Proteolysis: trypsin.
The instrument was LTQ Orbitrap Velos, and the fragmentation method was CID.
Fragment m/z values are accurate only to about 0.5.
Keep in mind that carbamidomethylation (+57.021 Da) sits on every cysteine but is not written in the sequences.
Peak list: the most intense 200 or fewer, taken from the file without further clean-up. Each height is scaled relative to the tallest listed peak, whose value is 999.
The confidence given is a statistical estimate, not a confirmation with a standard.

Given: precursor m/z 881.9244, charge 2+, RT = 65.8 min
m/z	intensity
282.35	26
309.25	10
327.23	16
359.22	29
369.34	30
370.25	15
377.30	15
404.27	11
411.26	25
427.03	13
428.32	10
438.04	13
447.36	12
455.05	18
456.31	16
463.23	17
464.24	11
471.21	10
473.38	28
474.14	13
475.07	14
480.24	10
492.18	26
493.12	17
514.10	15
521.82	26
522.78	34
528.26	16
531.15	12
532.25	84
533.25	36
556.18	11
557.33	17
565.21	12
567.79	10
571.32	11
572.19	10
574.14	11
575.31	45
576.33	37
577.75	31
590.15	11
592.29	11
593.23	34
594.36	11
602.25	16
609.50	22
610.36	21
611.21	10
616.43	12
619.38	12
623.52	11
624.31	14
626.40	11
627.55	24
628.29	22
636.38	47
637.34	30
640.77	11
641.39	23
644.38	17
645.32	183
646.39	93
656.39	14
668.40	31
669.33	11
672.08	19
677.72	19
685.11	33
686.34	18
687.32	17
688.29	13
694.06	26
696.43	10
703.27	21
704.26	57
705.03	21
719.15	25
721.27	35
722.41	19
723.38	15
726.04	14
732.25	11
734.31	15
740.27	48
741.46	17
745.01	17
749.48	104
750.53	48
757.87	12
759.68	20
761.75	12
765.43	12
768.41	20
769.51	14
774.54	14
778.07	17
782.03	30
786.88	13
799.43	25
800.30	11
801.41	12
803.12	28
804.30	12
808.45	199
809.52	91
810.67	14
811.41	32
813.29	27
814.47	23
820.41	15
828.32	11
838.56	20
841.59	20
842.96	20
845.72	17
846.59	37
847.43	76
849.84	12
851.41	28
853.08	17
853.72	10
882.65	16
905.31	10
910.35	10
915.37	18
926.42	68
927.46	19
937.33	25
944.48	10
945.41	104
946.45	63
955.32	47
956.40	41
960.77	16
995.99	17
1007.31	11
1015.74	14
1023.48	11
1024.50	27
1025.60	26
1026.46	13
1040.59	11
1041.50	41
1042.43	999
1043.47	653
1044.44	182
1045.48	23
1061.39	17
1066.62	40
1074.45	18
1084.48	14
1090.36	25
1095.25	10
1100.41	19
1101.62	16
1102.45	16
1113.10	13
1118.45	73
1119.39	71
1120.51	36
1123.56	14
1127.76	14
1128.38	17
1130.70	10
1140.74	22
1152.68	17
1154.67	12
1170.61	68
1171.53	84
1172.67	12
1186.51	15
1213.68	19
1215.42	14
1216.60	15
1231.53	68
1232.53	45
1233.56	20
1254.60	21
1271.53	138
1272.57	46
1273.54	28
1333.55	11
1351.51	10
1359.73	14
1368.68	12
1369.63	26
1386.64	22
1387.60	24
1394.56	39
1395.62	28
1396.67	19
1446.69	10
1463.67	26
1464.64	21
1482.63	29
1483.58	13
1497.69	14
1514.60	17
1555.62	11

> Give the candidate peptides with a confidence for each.
FTQDTQPHYIYSPR(+10) (prob. 0.99)

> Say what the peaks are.
b(3)-18 (359.22); b(4) (492.18); y(4) (532.25); y(4) 13C (533.25); b(5)-18 (575.31); b(5) (593.23); b(5) 13C (594.36); y(5)-17 (628.29); y(5) (645.32); y(5) 13C (646.39); b(6)-18 (703.27); b(6)-17 (704.26); b(6) (721.27); b(6) 13C (722.41); y(6) (808.45); y(6) 13C (809.52); b(8)-18 (937.33); y(7) (945.41); y(7) 13C (946.45); b(8) (955.32); y(8)-18 (1024.50); y(8) (1042.43); y(8) 13C (1043.47); b(9) (1118.45); y(9) (1170.61); b(10) (1231.53); b(10) 13C (1232.53); y(10)-17 (1254.60); y(10) (1271.53); y(10) 13C (1272.57); y(11)-17 (1369.63); y(11) (1386.64); y(11) 13C (1387.60); b(11) (1394.56); b(11) 13C (1395.62); b(12)-18 (1463.67)

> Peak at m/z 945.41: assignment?
m/z 945.41 is labelled y(7), which refers to the last 7 residues (HYIYSPR), charge 1+.